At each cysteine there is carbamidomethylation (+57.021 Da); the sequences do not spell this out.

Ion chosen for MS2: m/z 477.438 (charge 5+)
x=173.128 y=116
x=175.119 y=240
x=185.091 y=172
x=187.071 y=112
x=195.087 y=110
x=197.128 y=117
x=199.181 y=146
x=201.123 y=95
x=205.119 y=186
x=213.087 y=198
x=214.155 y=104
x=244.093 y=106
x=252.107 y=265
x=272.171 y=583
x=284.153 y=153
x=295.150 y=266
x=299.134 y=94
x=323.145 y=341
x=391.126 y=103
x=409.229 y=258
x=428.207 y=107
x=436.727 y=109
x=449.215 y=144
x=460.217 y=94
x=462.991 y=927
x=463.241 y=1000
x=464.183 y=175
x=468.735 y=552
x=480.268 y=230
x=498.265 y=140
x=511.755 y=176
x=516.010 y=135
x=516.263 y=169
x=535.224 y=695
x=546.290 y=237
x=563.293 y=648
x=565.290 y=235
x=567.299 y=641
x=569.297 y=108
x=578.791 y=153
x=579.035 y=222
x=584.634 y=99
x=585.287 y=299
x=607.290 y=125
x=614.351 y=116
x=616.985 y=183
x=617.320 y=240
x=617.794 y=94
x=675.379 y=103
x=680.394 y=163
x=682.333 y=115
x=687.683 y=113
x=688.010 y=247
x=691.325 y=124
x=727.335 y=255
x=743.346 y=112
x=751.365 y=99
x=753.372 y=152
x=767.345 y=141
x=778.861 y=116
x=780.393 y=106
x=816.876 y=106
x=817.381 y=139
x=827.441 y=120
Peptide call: AGGHPDPDKNRPNAEFLSAHPR
Reliability: 0.99
PTMs: none
Backbone bonds with an ion: 10 of 21
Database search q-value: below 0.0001
Measured neutral mass: 2382.154 Da
Order not fixed by the main ion series: A1-H4, P5-D6, K9-E15, F16-L17
Matched peaks:
x=173.128 y=116 none
x=175.119 y=240 y1
x=185.091 y=172 none
x=187.071 y=112 none
x=195.087 y=110 none
x=197.128 y=117 none
x=199.181 y=146 none
x=201.123 y=95 none
x=205.119 y=186 y3++
x=213.087 y=198 none
x=214.155 y=104 none
x=244.093 y=106 none
x=252.107 y=265 int GGH
x=272.171 y=583 y2
x=284.153 y=153 y5++
x=295.150 y=266 a4
x=299.134 y=94 none
x=323.145 y=341 b4
x=391.126 y=103 none
x=409.229 y=258 y3
x=428.207 y=107 none
x=436.727 y=109 none
x=449.215 y=144 none
x=460.217 y=94 none
x=462.991 y=927 none
x=463.241 y=1000 y4-NH3
x=464.183 y=175 none
x=468.735 y=552 none
x=480.268 y=230 y4
x=498.265 y=140 none
x=511.755 y=176 none
x=516.010 y=135 none
x=516.263 y=169 none
x=535.224 y=695 b6
x=546.290 y=237 y14+++
x=563.293 y=648 none
x=565.290 y=235 none
x=567.299 y=641 y5
x=569.297 y=108 none
x=578.791 y=153 none
x=579.035 y=222 none
x=584.634 y=99 y15+++
x=585.287 y=299 none
x=607.290 y=125 none
x=614.351 y=116 none
x=616.985 y=183 y16+++
x=617.320 y=240 y16+++ isotope
x=617.794 y=94 none
x=675.379 y=103 none
x=680.394 y=163 none
x=682.333 y=115 none
x=687.683 y=113 y18+++
x=688.010 y=247 none
x=691.325 y=124 none
x=727.335 y=255 none
x=743.346 y=112 none
x=751.365 y=99 none
x=753.372 y=152 none
x=767.345 y=141 none
x=778.861 y=116 b15++
x=780.393 y=106 none
x=816.876 y=106 none
x=817.381 y=139 none
x=827.441 y=120 none

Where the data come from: Species: Cricetulus griseus. Sample conditions: strain: CHO-K1 (monoclonal antibody producing); material: cells; medium: SFM-II; treatment: 37 °C (no shift). Protein cleavage by trypsin. Spectra were acquired by HCD fragmentation; the instrument was Orbitrap Eclipse.